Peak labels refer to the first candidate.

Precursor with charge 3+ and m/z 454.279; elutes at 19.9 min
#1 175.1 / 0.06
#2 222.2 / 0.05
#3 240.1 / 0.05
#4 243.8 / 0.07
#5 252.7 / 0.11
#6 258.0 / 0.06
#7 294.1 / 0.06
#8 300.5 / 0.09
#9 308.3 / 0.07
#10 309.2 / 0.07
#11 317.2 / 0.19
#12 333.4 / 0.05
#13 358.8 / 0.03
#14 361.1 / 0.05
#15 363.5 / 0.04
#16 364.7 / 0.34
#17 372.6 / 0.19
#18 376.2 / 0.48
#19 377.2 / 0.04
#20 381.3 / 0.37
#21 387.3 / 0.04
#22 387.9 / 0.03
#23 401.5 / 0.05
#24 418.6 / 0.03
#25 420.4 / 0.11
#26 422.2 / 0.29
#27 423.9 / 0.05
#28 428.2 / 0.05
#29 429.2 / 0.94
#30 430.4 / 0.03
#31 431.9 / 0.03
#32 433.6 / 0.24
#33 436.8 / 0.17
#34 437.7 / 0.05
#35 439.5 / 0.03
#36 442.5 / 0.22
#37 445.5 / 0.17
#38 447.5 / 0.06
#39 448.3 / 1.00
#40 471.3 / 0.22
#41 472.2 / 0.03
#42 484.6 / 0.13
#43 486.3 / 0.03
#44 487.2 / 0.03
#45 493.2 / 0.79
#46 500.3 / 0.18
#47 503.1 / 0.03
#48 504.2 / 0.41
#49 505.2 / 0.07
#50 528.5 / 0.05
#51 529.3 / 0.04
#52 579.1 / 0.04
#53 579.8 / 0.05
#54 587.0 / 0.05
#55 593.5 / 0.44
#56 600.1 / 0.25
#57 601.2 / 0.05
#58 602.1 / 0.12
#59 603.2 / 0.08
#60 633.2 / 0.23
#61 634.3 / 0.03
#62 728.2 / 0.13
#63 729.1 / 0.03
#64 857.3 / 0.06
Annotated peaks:
- 376.2: y1 +K(tmt)
- 504.2: y2 +Q
- 252.7: y2 2+
- 633.2: y3 +E
- 317.2: y3 2+
- 381.3: y4 2+ +Q
- 445.5: y5 2+ +E
- 471.3: b2 +K(tmt)L
- 600.1: b3 +E
- 300.5: b3 2+
- 728.2: b4 +Q
- 364.7: b4 2+
- 857.3: b5 +E
- 429.2: b5 2+
- 493.2: b6 2+ +Q
- 487.2: y2-NH3
- 436.8: y5-H2O 2+
- 372.6: y4-NH3 2+ or y4-H2O 2+
- 420.4: b5-H2O 2+ or b5-NH3 2+
- 484.6: b6-NH3 2+ or b6-H2O 2+
- 448.3: precursor-H2O 3+
- 377.2: y1 iso1
- 472.2: b2 iso1
- 505.2: y2 iso1
- 601.2: b3 iso1
- 634.3: y3 iso1
- 729.1: b4 iso1
Ranking:
- K(tmt)LEQEQK(tmt) (moderate)
- (tmt)-KLEQEQK(tmt) (very low)
The doubt is over which residue is modified.

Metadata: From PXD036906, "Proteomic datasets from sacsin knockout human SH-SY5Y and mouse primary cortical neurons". Sample source (organism): Mus musculus. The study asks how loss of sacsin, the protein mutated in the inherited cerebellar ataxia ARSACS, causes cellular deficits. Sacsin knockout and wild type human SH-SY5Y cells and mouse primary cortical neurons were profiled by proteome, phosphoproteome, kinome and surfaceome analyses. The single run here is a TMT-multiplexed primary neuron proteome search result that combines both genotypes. The proteins had been digested by trypsin. Acquired with CID fragmentation. The fragment scans are low resolution (about ±0.5 m/z).